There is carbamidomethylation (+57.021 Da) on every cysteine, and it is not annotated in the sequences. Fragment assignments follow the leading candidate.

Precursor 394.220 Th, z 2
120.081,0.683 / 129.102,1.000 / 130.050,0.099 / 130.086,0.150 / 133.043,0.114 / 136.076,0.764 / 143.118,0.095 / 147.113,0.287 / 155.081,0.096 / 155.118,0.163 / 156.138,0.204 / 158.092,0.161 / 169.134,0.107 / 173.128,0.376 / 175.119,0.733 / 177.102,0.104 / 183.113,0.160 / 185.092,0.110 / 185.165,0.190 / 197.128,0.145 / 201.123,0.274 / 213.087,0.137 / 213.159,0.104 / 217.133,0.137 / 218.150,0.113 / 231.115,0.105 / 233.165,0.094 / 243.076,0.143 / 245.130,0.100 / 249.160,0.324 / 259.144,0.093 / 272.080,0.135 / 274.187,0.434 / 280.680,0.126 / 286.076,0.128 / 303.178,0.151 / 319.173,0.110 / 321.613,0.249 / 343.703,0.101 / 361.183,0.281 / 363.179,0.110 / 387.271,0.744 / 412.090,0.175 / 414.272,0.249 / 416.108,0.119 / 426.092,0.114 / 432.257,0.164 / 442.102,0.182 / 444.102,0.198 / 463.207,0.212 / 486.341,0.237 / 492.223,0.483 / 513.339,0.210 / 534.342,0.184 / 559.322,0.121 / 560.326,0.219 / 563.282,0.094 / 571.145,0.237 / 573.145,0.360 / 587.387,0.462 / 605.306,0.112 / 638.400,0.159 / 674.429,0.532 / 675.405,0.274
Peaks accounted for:
175.119: y1 +R
387.271: y3 +VI
559.322: y5 +GD
158.092: y1-NH3
201.123: a2
Candidate: EVGDVIR (confidence 0.40)

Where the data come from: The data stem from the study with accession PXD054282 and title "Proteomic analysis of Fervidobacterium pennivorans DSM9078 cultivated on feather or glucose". The sample material stems from Fervidobacterium pennivorans DSM 9078. The sample: strain: DSM 9078; genome: CP003260. Digestion enzyme: trypsin. The instrument in this experiment was Orbitrap Exploris 480.